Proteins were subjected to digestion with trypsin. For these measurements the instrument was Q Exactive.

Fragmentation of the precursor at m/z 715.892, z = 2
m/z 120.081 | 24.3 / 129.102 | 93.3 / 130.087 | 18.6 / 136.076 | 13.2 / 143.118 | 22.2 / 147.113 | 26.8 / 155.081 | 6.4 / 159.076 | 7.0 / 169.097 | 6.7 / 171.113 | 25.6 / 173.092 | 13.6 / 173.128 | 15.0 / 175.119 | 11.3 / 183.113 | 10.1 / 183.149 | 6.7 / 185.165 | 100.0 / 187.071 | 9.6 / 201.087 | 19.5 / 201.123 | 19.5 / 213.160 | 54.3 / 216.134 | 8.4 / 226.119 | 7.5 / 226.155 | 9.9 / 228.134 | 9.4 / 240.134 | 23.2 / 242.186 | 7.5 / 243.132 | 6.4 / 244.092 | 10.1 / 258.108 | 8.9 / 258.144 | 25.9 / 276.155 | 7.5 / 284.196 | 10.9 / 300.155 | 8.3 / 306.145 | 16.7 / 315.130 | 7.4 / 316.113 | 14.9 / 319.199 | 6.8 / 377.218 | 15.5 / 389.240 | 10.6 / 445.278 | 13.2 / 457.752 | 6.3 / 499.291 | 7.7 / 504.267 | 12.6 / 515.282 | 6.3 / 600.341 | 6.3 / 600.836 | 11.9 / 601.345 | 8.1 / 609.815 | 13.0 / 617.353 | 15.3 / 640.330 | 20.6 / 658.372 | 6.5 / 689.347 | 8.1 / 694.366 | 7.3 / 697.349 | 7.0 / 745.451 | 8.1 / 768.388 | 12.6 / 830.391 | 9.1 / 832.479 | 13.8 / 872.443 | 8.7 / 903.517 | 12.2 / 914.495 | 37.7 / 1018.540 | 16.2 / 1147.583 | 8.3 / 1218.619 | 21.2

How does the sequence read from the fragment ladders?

Precursor neutral mass is 1429.769 Da (m/z 715.892, charge state 2+).

y ions in order from the C-terminus, measured from water plus a proton (19.018):
y1 147.113: +128.095 = K
y2 276.155: +129.042 = E
y3 389.240: +113.085 = L/I
y4 504.267: +115.027 = D
y5 617.353: +113.086 = L/I
y6 745.451: +128.098 = K
y7 832.479: +87.028 = S
y8 903.517: +71.038 = A
y9 1018.540: +115.023 = D
y10 1147.583: +129.043 = E
y11 1218.619: +71.036 = A
The gap from the last y ion to the whole peptide (MH+) is 212.16, which corresponds to a gap, perhaps L/I + V

b ladder, read from the N-terminal end, beginning with a proton (1.007):
b2 213.160: +212.153 = a gap, perhaps L/I + V
b3 284.196: +71.036 = A

Sequence with mass gaps: [212.153 Da]AEDASKLDLEK. L is written for L/I.

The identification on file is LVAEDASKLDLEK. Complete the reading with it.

The gap of 212.153 is LV, calculated 212.152.
Calculated mass 1429.766 Da; observed 1429.769 Da.

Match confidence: 0.99
Annotated peaks: 147.113 [y1], 276.155 [y2], 389.240 [y3], 504.267 [y4], 617.353 [y5], 745.451 [y6], 832.479 [y7], 903.517 [y8], 1018.540 [y9], 1147.583 [y10], 1218.619 [y11], 609.815 [y11²⁺], 213.160 [b2], 284.196 [b3], 129.102 [y1-H2O], 130.087 [y1-NH3], 258.144 [y2-H2O], 185.165 [a2], 300.155 [internal VAE], 316.113 [internal AED]